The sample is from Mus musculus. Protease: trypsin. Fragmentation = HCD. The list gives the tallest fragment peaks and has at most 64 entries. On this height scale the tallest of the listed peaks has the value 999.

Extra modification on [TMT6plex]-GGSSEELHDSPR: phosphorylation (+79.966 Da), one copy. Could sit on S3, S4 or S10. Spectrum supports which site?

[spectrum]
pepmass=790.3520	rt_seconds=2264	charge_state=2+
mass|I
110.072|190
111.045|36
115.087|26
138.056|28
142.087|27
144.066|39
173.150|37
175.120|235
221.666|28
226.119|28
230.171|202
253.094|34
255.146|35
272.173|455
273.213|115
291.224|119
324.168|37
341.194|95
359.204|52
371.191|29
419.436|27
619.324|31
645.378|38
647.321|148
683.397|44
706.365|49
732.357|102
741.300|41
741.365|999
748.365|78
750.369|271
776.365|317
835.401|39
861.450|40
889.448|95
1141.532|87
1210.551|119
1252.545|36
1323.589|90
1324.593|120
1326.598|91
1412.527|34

Placement on S10 fits b(5) at 647.321, b(6) at 776.365 and b(7) at 889.448; placement on S4 does not. b(5) at 647.321, b(6) at 776.365 and b(7) at 889.448 will fit S10 but will not fit S3. The modification sits at S10, so the peptide is [TMT6plex]-GGSSEELHDS[Phospho]PR.

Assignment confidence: near certain, 99%
Explained peaks: y(1) +R (175.120), y(2) +P (272.173), b(5) (647.321), b(6) +E (776.365), b(7) +L (889.448), b(9) +HD (1141.532), y(2)-NH3 (255.146), y(3)-H3PO4 (341.194), y(6)-H3PO4 (706.365), y(7)-H3PO4 (835.401), b(10)-H3PO4 (1210.551), a(5) (619.324), a(6) (748.365), a(7) (861.450), p-H3PO4(2+) (741.365), HD internal (253.094), Imm-H (110.072), intact tag (230.171)